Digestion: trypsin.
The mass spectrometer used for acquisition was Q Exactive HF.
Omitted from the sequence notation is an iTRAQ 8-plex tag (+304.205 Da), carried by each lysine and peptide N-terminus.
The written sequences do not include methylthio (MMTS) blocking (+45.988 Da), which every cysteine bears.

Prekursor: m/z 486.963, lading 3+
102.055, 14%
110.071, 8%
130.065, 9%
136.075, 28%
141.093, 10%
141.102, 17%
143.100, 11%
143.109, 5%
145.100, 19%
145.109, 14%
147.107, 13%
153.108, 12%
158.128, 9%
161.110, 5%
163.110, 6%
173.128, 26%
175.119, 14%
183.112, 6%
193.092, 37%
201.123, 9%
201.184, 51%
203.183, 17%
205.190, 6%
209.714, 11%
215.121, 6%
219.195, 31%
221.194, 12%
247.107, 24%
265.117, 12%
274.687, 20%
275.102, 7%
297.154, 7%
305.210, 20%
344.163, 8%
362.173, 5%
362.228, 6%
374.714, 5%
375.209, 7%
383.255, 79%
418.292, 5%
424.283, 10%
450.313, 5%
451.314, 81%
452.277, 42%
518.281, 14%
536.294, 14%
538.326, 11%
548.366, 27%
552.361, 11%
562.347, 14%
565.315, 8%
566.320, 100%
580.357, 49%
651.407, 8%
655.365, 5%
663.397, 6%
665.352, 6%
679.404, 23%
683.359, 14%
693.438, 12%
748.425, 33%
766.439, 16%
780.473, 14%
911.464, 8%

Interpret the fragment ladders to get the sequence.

Charge 3+ and m/z 486.963 put the neutral mass of the precursor at 1457.867 Da.

y series, reading in from the C-terminus, initial value water plus a proton (19.018):
y1 451.314: +432.296 = K(+304.21)
y2 580.357: +129.043 = E
y3 693.438: +113.081 = L/I
y4 780.473: +87.035 = S
From the final y ion to the full peptide (MH+): 678.40 = unidentified residues

The b ladder begins at 1.007 (a proton) and is read from the N-terminus:
b1 452.277: +451.270 = F with the terminal +304.21
b2 566.320: +114.043 = N
b3 679.404: +113.084 = L/I
b4 766.439: +87.035 = S
Last b -> MH+ - H2O (whole peptide): 674.42 = unidentified residues

The spectrum is assigned to FNISIEK, calculated mass 1457.870 Da. Note that the steps do not separate L from I.

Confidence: 0.99
Ion assignments:
  102.055 immonium E
  305.210 tag ion
  424.283 a1
  451.314 y1
  452.277 b1
  538.326 a2
  562.347 y2-18
  566.320 b2
  580.357 y2
  651.407 a3
  679.404 b3
  693.438 y3
  748.425 b4-18
  766.439 b4
  780.473 y4